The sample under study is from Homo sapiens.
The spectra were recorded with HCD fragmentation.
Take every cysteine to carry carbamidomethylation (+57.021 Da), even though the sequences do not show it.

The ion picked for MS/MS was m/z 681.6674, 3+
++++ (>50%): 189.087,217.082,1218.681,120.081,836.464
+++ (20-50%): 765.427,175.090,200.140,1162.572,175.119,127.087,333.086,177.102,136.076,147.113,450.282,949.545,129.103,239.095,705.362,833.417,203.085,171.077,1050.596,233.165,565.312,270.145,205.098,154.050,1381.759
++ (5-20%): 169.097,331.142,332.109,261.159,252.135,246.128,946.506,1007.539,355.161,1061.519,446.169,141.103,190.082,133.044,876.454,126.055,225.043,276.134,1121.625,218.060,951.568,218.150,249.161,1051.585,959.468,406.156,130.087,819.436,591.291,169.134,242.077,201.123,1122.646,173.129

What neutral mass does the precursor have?
The neutral mass is 2041.980 Da, from (m/z − 1.00728) × 3.

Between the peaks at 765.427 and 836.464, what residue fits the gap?
Gap: 71.037 | Match: alanine (A) | Residue mass: 71.037

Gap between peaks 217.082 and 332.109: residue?
The residue mass of aspartate (D) is 115.027, which matches the gap of 115.027.

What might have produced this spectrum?
* SEDGCIYPATIASIDFKR 99%

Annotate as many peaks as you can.
m/z 120.08: immonium F
m/z 133.04: immonium C(cam)
m/z 136.08: immonium Y
m/z 141.10: int PA-CO
m/z 169.10: int PA
m/z 173.13: int SI-CO
m/z 175.12: y1+
m/z 189.09: a2+
m/z 201.12: int SI
m/z 217.08: b2+
m/z 218.06: int GC
m/z 252.14: int PAT-H2O
m/z 270.15: int PAT
m/z 331.14: int GCI
m/z 332.11: b3+
m/z 333.09: int DGC
m/z 446.17: int DGCI
m/z 450.28: y3+
m/z 565.31: y4+
m/z 765.43: y6+
m/z 819.44: y7-NH3+
m/z 836.46: y7+
m/z 949.55: y8+
m/z 1050.60: y9+
m/z 1121.63: y10+
m/z 1218.68: y11+
m/z 1381.76: y12+

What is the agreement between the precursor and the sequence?
m/z calculated: 681.6666. Resulting error: +1.2 ppm.

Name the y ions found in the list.
y1, y3, y4, y6, y7, y8, y9, y10, y11 and y12.

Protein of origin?
Survival motor neuron protein (SMN1, Q16637), residues 103 to 120.

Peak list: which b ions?
b2 and b3.